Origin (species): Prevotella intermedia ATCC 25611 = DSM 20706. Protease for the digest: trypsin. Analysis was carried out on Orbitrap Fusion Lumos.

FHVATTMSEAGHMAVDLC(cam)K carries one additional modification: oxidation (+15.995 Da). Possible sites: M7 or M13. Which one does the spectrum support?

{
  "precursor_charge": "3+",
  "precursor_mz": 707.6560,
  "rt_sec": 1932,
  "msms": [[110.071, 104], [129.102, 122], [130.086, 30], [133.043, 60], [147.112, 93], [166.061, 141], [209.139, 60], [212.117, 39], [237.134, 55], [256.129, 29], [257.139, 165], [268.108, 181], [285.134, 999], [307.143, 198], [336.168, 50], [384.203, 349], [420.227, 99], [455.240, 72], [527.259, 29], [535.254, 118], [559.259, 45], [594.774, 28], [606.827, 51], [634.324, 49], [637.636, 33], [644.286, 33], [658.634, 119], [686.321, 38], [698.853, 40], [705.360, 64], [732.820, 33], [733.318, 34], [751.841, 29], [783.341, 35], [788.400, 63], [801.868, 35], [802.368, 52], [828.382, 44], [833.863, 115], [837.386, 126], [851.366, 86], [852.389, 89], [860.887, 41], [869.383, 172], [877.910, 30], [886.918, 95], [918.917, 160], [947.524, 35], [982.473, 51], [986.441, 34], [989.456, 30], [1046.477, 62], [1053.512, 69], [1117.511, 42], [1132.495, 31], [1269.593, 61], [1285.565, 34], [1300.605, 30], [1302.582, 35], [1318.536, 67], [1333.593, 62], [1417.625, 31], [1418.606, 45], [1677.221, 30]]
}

There is a fit between y7 at 852.389, y9 at 1046.477 and y12 at 1333.593 and M13, and none between y7 at 852.389, y9 at 1046.477 and y12 at 1333.593 and M7. Site = M13; peptide = FHVATTMSEAGHM(ox)AVDLC(cam)K.

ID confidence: firm, 99%
Ion assignments:
  110.071 immonium H
  129.102 y1-H2O
  130.086 y1-NH3
  133.043 immonium C(cam)
  147.112 y1
  209.139 internal HV-CO
  237.134 internal HV
  257.139 a2
  285.134 b2
  307.143 y2
  384.203 b3
  420.227 y3
  455.240 b4
  527.259 y10-CH4SO 2+
  535.254 y4
  559.259 y10 2+
  634.324 y5
  658.634 y18 3+
  686.321 prec-CH4SO 3+
  705.360 y6
  732.820 y13 2+
  733.318 y13 2+ M+1
  783.341 y14 2+
  788.400 y7-CH4SO
  801.868 y15-CH4SO 2+
  802.368 y15-CH4SO 2+ M+1
  833.863 y15 2+
  837.386 y16-CH4SO 2+
  851.366 b16 2+
  852.389 y7
  869.383 y16 2+
  886.918 y17-CH4SO 2+
  918.917 y17 2+
  982.473 y9-CH4SO
  986.441 b9-H2O
  989.456 y8
  1046.477 y9
  1053.512 y10-CH4SO
  1117.511 y10
  1269.593 y12-CH4SO
  1333.593 y12